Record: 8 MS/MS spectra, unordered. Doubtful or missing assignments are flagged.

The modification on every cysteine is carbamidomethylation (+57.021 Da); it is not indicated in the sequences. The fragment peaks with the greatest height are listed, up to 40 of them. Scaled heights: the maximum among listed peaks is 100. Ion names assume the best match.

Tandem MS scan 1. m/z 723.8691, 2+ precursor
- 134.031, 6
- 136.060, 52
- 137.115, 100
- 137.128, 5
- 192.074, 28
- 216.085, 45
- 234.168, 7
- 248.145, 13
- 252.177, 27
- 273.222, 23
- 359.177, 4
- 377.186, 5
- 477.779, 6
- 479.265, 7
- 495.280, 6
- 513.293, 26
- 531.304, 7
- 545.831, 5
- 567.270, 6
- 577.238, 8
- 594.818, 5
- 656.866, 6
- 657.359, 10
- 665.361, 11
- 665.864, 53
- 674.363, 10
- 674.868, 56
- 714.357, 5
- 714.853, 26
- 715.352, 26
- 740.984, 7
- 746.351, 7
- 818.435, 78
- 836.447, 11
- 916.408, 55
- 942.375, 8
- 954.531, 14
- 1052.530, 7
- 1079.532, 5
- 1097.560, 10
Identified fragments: nothing assigned
Best hit: not identified

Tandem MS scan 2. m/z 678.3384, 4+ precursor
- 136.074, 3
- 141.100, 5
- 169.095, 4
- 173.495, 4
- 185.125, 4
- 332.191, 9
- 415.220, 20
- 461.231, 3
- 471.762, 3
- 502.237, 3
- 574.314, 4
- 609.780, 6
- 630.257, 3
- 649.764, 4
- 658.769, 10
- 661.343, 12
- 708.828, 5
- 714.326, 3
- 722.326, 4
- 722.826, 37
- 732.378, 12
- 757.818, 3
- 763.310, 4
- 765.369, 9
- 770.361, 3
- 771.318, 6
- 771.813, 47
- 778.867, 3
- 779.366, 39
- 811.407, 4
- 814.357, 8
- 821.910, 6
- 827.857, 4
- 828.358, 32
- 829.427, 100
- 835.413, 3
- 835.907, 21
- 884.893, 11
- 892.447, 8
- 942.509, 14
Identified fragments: 141.10 (int. PA-CO), 169.10 (int. PA), 185.13 (y1), 332.19 (y2), 415.22 (y7^2), 461.23 (y3), 471.76 (y8^2), 502.24 (b8-H3PO4^2), 574.31 (y4), 609.78 (b11-H3PO4^2), 630.26 (b10^2), 649.76 (b11-H2O^2), 658.77 (b11^2), 661.34 (y5), 722.83 (b13-H3PO4^2), 732.38 (y6), 763.31 (b13-NH3^2), 771.81 (b13^2), 779.37 (b14-H3PO4^2), 828.36 (b14^2), 829.43 (y7), 835.91 (b15-H3PO4^2), 884.89 (b15^2), 892.45 (b16-H3PO4^2), 942.51 (y8)
Best hit: R[+10.0083]QES[+79.9663]R[+10.0083]TQDASGPELILPASIEFR[+10.0083] - 0.60 or R[+10.0083]QESR[+10.0083]T[+79.9663]QDASGPELILPASIEFR[+10.0083] - 0.25 or R[+10.0083]QESR[+10.0083]TQDAS[+79.9663]GPELILPASIEFR[+10.0083] - 0.10

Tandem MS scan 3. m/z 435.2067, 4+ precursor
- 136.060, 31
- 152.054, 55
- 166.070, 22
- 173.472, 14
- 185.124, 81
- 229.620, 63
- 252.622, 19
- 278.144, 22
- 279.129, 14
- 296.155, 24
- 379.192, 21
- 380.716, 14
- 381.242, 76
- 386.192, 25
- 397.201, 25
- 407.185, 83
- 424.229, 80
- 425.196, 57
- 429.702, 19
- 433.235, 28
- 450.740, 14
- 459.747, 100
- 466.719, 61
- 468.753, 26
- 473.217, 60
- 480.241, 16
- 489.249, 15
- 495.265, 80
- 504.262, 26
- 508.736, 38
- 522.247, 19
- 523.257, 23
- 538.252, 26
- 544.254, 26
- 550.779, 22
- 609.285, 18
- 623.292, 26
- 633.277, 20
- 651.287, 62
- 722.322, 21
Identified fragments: 185.12 (y1), 252.62 (b4-H2O^2), 278.14 (b2-H2O), 279.13 (b2-NH3), 296.16 (b2), 380.72 (y7-H3PO4^2), 381.24 (y3), 397.20 (a3), 407.19 (b3-H2O), 424.23 (y8-H3PO4^2), 425.20 (b3), 429.70 (y7^2), 459.75 (y9-H3PO4^2), 473.22 (y8^2), 495.27 (y10-H3PO4^2), 508.74 (y9^2), 522.25 (b4), 544.25 (y10^2), 623.29 (a5), 633.28 (b5-H2O), 651.29 (b5), 722.32 (b6)
Best hit: ER[+10.0083]EPEAASSR[+10.0083]GS[+79.9663]PVR[+10.0083] - 0.95
Modified residues: a heavy SILAC label on R2, a heavy SILAC label on R10, phosphorylation on S12 and a heavy SILAC label on R15 | Molecular formula: C47[13C]18H111N12[15N]12O28P | Backbone bonds with an ion: 9 of 14 | Order not fixed by the main ion series: E1-R2, S9-S12, P13-V14

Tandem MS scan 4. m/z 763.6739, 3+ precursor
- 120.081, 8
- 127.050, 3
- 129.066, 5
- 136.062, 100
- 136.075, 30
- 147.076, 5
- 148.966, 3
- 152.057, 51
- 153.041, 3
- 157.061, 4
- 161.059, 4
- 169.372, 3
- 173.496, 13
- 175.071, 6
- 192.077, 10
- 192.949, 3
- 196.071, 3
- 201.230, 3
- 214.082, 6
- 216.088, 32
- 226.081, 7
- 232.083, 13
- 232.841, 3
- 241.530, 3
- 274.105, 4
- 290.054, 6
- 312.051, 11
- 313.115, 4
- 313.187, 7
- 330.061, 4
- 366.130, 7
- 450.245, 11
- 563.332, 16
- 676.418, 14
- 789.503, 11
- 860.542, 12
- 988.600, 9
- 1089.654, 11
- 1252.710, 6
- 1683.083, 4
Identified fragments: 136.08 (imm Y), 147.08 (a2), 157.06 (b2-H2O), 175.07 (b2), 313.19 (y2), 450.25 (y3), 563.33 (y4), 676.42 (y5), 789.50 (y6), 860.54 (y7), 988.60 (y8), 1089.65 (y9), 1252.71 (y10)
Best hit: SSSSGS[+79.9663]DDYAYTQALLLHQR[+10.0083] - 0.30 or SSSS[+79.9663]GSDDYAYTQALLLHQR[+10.0083] - 0.30 or SSS[+79.9663]SGSDDYAYTQALLLHQR[+10.0083] - 0.20 or S[+79.9663]SSSGSDDYAYTQALLLHQR[+10.0083] - 0.10

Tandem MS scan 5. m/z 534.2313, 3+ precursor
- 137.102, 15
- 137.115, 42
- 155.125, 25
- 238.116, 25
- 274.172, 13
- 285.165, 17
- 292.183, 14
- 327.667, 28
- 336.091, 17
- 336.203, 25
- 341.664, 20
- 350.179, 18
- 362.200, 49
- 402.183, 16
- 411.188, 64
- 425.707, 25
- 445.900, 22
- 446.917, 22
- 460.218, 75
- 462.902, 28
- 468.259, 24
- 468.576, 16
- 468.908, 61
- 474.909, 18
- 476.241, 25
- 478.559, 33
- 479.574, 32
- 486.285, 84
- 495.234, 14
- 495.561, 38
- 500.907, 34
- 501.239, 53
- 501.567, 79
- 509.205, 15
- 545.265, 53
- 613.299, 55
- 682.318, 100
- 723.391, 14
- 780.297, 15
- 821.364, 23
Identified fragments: 137.12 (y1-H2O), 155.13 (y1), 274.17 (y2-H2O), 285.17 (y5-H3PO4^2), 292.18 (y2), 336.09 (int. PGT[+79.9663]), 341.66 (b6-H3PO4^2), 362.20 (y7-H3PO4^2), 402.18 (y7-H2O^2), 411.19 (y7^2), 476.24 (int. PR[+10.0083]PD), 478.56 (y12^3), 486.29 (y4), 501.57 (precursor-H3PO4^3), 509.21 (b9-H3PO4^2), 545.27 (b5-H3PO4), 613.30 (int. PR[+10.0083]PDH), 682.32 (b6-H3PO4), 723.39 (y7-H3PO4), 780.30 (b6), 821.36 (y7)
Best hit: S[+79.9663]PR[+10.0083]PDHPGT[+79.9663]PPHK[+8.0142] - 0.99
Modified residues: phosphorylation on S1, a heavy SILAC label on R3, phosphorylation on T9 and a heavy SILAC label on K13 | Molecular formula: C50[13C]12H97N15[15N]6O24P2 | Backbone bonds with an ion: 5 of 12 | Order not fixed by the main ion series: P2-H6, P7-T9

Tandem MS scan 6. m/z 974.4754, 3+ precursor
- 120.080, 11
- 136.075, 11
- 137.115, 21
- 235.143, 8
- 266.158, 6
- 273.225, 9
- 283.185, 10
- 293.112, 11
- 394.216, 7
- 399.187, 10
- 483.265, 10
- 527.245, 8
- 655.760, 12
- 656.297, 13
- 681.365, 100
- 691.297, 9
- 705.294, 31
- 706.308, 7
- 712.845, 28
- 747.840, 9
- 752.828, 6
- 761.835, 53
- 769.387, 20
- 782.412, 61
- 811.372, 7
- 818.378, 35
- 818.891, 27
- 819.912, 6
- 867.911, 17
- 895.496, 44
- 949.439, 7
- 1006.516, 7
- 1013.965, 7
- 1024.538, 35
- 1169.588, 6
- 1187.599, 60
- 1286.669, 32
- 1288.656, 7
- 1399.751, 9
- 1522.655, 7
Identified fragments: 136.08 (imm Y), 137.12 (b2^2), 266.16 (y2-NH3), 273.23 (b2), 283.19 (y2), 293.11 (int. YE), 394.22 (y3-H2O), 399.19 (int. PTAE), 483.27 (y4), 527.25 (int. PTAEQ), 655.76 (b11^2), 656.30 (b12-H3PO4^2), 681.37 (y6), 705.29 (b12^2), 712.85 (b13-H3PO4^2), 752.83 (b13-H2O^2), 761.84 (b13^2), 769.39 (b14-H3PO4^2), 782.41 (y7), 818.38 (b14^2), 818.89 (b14^2+i), 867.91 (b15^2), 895.50 (y8), 949.44 (b16^2), 1006.52 (y9-H2O), 1013.97 (b17^2), 1024.54 (y9), 1187.60 (y10), 1286.67 (y11), 1399.75 (y12), 1522.66 (b13)
Best hit: K[+8.0142]K[+8.0142]PEDS[+79.9663]PSDDDVLIVYELTPTAEQK[+8.0142] - 0.80 or K[+8.0142]K[+8.0142]PEDSPS[+79.9663]DDDVLIVYELTPTAEQK[+8.0142] - 0.20

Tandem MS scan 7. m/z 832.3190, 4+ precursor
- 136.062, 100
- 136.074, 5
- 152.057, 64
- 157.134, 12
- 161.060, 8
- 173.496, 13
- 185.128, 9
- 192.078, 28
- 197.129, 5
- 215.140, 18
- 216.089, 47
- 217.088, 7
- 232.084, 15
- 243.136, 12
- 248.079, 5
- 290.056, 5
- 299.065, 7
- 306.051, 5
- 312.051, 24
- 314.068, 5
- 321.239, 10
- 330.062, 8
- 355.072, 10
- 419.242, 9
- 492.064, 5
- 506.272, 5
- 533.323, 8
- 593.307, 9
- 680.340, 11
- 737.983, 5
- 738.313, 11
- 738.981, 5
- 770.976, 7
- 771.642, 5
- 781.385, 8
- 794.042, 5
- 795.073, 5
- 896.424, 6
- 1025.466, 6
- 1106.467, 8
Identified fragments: nothing assigned
Best hit: unassigned

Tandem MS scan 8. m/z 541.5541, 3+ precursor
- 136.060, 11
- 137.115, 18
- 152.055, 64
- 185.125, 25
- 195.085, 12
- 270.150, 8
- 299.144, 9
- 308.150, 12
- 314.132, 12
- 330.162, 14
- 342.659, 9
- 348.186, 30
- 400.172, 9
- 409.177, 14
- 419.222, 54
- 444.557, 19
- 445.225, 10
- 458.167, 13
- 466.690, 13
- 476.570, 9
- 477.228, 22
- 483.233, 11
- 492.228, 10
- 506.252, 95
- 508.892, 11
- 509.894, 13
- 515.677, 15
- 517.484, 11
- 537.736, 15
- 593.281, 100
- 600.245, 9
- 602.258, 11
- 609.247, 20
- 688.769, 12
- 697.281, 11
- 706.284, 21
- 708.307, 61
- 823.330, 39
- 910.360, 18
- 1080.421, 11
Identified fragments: 185.13 (y1), 195.09 (int. GH), 308.15 (b6-H3PO4^2), 348.19 (y2), 409.18 (b8-H3PO4^2), 419.22 (y3), 445.23 (b4), 458.17 (b8^2), 466.69 (b9-H3PO4^2), 506.25 (y4), 508.89 (precursor-H3PO4^3), 515.68 (b9^2), 593.28 (y5), 609.25 (y11-H3PO4^2), 706.28 (y13-H3PO4^2), 708.31 (y6), 823.33 (y7), 910.36 (y8), 1080.42 (y10-H3PO4)
Best hit: IGHHS[+79.9663]TSDDSSAYR[+10.0083] - 0.90 or IGHHST[+79.9663]SDDSSAYR[+10.0083] - 0.05
Modified residues: phosphorylation on S5 and a heavy SILAC label on R14 | Molecular formula: C56[13C]6H94N17[15N]4O28P | Backbone bonds with an ion: 9 of 13 | Order not fixed by the main ion series: I1-H4, S5-T6

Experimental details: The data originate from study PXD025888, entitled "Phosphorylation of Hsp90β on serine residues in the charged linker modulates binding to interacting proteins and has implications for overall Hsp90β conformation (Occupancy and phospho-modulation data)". Organism of origin: Homo sapiens. The instrument was Orbitrap Fusion.